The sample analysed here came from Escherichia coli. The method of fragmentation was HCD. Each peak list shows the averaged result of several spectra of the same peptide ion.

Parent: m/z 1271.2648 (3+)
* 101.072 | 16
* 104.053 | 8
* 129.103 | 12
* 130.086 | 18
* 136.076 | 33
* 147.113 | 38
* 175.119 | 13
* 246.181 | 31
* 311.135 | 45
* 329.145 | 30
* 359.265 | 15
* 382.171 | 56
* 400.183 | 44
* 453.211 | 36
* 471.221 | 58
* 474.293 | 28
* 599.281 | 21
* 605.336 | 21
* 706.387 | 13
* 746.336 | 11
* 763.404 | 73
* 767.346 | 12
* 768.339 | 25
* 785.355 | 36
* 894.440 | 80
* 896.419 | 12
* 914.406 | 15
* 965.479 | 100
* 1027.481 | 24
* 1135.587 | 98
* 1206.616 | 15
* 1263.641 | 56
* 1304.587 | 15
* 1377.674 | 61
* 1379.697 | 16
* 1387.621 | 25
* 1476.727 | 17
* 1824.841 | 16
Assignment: EAQAAQWELNYVALDGN(+0.98)IGC(+57.02)MVNGAGLAMGTMDIVK - 85%; alternatively EAQAAQWELN(+0.98)YVALDGNIGC(+57.02)MVNGAGLAMGTMDIVK - 10%
PTMs: deamidation on N17 and carbamidomethylation on C20
Chemical formula: C163H259N43O54S4
Cleavages seen: 22 of 35
Source protein: Succinate--CoA ligase [ADP-forming] subunit beta (sucC, P0A836)
Residues: 242-277
Residues whose order the peaks leave open: E1-Q3, N10-Y11, V12-I18, G19-V22, G26-L27
Peak identities (top candidate):
* 101.072 | 16 (Q immonium)
* 104.053 | 8 (M immonium)
* 129.103 | 12 (y1-H2O)
* 130.086 | 18 (y1-NH3)
* 136.076 | 33 (Y immonium)
* 147.113 | 38 (y1)
* 175.119 | 13 (?)
* 246.181 | 31 (y2)
* 311.135 | 45 (b3-H2O)
* 329.145 | 30 (b3)
* 359.265 | 15 (y3)
* 382.171 | 56 (b4-H2O)
* 400.183 | 44 (b4)
* 453.211 | 36 (b5-H2O)
* 471.221 | 58 (b5)
* 474.293 | 28 (y4)
* 599.281 | 21 (b6)
* 605.336 | 21 (y5)
* 706.387 | 13 (y6)
* 746.336 | 11 (?)
* 763.404 | 73 (y7)
* 767.346 | 12 (b7-H2O)
* 768.339 | 25 (b7-NH3)
* 785.355 | 36 (b7)
* 894.440 | 80 (y8)
* 896.419 | 12 (?)
* 914.406 | 15 (b8)
* 965.479 | 100 (y9)
* 1027.481 | 24 (b9)
* 1135.587 | 98 (y11)
* 1206.616 | 15 (y12)
* 1263.641 | 56 (y13)
* 1304.587 | 15 (b11)
* 1377.674 | 61 (y14)
* 1379.697 | 16 (?)
* 1387.621 | 25 (?)
* 1476.727 | 17 (?)
* 1824.841 | 16 (y18)